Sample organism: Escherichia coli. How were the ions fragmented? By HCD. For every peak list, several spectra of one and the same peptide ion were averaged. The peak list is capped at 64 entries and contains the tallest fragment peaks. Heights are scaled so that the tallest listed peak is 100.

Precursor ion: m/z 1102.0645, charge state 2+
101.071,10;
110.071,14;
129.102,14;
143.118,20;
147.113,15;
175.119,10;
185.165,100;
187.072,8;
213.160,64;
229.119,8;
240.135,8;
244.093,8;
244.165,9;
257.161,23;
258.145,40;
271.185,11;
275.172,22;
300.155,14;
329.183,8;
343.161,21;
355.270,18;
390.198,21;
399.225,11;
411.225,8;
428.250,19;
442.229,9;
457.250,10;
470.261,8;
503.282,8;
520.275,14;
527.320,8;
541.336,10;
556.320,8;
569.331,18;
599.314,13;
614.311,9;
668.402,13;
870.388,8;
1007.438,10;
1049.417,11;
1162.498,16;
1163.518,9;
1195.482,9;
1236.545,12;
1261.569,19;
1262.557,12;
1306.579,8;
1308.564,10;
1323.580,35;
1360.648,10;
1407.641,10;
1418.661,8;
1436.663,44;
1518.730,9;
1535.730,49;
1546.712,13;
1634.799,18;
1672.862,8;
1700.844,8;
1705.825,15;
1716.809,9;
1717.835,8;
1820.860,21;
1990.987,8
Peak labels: 147.11 [y1 +K], 275.17 [y2 +Q], 390.20 [y3 +D], 503.28 [y4 +I], 870.39 [y7 +SE(+21.98)E], 1007.44 [y8 +H], 1236.55 [y10 +TQ], 1323.58 [y11 +S], 1436.66 [y12 +L], 1535.73 [y13 +V], 1634.80 [y14 +V], 1705.83 [y15 +A], 1820.86 [y16 +D], 1990.99 [y18 +GI], 213.16 [b2 +IV], 569.33 [b6], 668.40 [b7 +V], 1700.84 [b16], 129.10 [y1-H2O], 257.16 [y2-H2O], 258.15 [y2-NH3], 614.31 [y5-H2O], 1418.66 [y12-H2O], 185.17 [a2], 541.34 [a6], 1672.86 [a16], 187.07 [internal DA], 229.12 [internal ID], 244.09 [internal DQ], 300.16 [internal IDA], 399.23 [internal IDAV], 101.07 [immonium Q], 110.07 [immonium H]
Likeliest peptide: IVGIDAVVLSTQHSEEIDQK, carrying a sodium ion in place of a proton (+21.982 Da) at an undetermined site [99%]
Organism: Escherichia coli